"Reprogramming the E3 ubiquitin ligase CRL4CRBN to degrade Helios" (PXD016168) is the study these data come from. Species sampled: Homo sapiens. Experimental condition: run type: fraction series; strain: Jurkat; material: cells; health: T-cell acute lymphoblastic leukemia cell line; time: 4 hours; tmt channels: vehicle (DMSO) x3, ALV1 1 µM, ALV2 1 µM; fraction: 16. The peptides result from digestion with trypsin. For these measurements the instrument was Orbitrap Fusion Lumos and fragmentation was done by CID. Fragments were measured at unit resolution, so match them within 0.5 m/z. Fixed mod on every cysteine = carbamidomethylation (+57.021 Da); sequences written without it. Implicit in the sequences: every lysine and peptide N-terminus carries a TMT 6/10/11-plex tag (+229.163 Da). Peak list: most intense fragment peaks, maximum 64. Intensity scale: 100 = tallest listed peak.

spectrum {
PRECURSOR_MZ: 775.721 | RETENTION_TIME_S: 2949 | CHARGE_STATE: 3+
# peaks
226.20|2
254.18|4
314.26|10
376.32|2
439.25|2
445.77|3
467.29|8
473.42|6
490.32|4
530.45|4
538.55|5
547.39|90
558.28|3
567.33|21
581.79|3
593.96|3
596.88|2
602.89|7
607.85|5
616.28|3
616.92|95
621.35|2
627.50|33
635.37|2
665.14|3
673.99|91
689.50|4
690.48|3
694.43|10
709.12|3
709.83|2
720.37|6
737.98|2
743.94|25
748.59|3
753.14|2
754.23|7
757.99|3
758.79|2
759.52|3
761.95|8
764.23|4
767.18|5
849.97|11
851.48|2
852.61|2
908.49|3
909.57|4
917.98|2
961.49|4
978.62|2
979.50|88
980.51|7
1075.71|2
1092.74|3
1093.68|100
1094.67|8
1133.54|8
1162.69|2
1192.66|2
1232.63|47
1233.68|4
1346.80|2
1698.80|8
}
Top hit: M(+15.99)EEESGAPGVPSGN(-17.03)GAPGPK
Assignment confidence: 0.65
Assignments:
m/z 314.26: y4^2
m/z 376.32: y1
m/z 473.42: y2
m/z 530.45: y3
m/z 547.39: y10^2
m/z 567.33: b9^2
m/z 607.85: b10-18^2
m/z 616.92: b10^2
m/z 627.50: y4
m/z 635.37: b3
m/z 673.99: y13^2
m/z 709.12: b12^2
m/z 737.98: y15^2
m/z 849.97: b16^2
m/z 851.48: b5
m/z 852.61: y7
m/z 908.49: b6
m/z 909.57: y8
m/z 917.98: b18-18^2
m/z 961.49: b7-18
m/z 978.62: y9-18
m/z 979.50: b7
m/z 980.51: b7 isotope
m/z 1093.68: y10
m/z 1094.67: y10 isotope
m/z 1133.54: b9
m/z 1192.66: y11
m/z 1232.63: b10
m/z 1233.68: b10 isotope
m/z 1346.80: y13
m/z 1698.80: b16